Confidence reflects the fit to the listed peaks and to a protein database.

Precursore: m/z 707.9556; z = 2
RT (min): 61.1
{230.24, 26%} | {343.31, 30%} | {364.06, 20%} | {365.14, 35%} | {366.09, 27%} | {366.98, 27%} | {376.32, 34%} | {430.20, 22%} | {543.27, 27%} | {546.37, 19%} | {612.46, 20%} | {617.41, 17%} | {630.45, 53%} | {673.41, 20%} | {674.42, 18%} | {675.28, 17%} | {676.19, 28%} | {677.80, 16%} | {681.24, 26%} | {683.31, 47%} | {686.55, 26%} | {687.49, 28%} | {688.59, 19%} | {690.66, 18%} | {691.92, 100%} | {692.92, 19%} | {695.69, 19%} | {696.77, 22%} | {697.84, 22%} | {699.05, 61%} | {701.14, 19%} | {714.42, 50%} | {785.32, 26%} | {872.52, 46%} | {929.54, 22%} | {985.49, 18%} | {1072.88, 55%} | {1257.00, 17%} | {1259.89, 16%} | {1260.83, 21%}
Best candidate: [TMT6plex]-ISLSAPAK[Acetyl]K[TMT6plex] (prob. 0.99)
Molecular formula: C59[13C]8H117N13[15N]2O17 | Mass error: +0.4 ppm | Cleavages seen: 8 of 8 | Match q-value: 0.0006 | Precursor neutral mass: 1413.897 Da | Stretches of unproven order: none
Annotation: 376.32 is y1, 546.37 is y2, 617.41 is y3, 714.42 is y4, 785.32 is y5, 872.52 is y6, 985.49 is y7, 1072.88 is y8, 343.31 is b1, 430.20 is b2, 543.27 is b3, 630.45 is b4, 612.46 is b4-18, 683.31 is b5-18, 673.41 is a5, 699.05 is precursor-18^2+

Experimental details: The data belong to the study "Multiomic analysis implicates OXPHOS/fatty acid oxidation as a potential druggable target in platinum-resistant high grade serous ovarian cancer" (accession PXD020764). The specimen is from Homo sapiens. Experimental condition: material: cells; health: high grade serous ovarian cancer; extract: acetyl-lysine peptide enrichment (acetylome); multiplexed conditions: cell line pairs (platinum-sensitive and resistant), carboplatin 8 h, 24 h or vehicle, plus bridge channel. Enzymatic digestion was performed using trypsin. Setup: Orbitrap Fusion, CID. Low-resolution MS/MS; allow 0.5 m/z on fragment masses.